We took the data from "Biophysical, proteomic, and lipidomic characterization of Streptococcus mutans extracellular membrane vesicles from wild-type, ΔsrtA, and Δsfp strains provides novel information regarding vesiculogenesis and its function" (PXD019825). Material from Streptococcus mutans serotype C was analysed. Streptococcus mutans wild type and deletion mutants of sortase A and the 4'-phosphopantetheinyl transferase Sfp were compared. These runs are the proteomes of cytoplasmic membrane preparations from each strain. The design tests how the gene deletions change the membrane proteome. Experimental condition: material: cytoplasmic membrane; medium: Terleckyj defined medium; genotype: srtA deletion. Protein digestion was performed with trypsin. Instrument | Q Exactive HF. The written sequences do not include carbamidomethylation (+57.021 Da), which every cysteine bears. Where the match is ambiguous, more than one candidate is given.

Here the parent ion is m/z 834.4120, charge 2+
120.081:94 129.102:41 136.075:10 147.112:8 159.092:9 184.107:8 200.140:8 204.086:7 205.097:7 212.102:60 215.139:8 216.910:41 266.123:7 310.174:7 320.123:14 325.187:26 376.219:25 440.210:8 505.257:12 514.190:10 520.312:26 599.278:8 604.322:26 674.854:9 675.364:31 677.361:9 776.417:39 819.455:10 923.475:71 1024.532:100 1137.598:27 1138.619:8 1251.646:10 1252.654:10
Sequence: FGDPNLTFTAVEGATK
Confidence: 90%
Calculated monoisotopic mass: 1666.8203 Da
Mass error: -6.5 ppm
Share of listed intensity explained: 81%
Backbone bonds with an ion: 12 of 15
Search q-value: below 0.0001
Protein: ATP-binding cassette domain-containing protein (IGS65_005305, A0AAX1K0N9)
Measured neutral mass: 1666.809 Da
Assignments: 147.112 = y1, 376.219 = y4, 505.257 = y5, 604.322 = y6, 675.364 = y7, 776.417 = y8, 923.475 = y9, 1024.532 = y10, 1137.598 = y11, 1251.646 = y12, 674.854 = y13^2+, 205.097 = b2, 320.123 = b3, 129.102 = y1-H2O, 514.190 = b5-NH3, 184.107 = PN-CO internal, 212.102 = PN internal, 215.139 = LT internal, 325.187 = PNL internal, 440.210 = DPNL internal, 120.081 = imm. F, 1252.654 = y12 iso1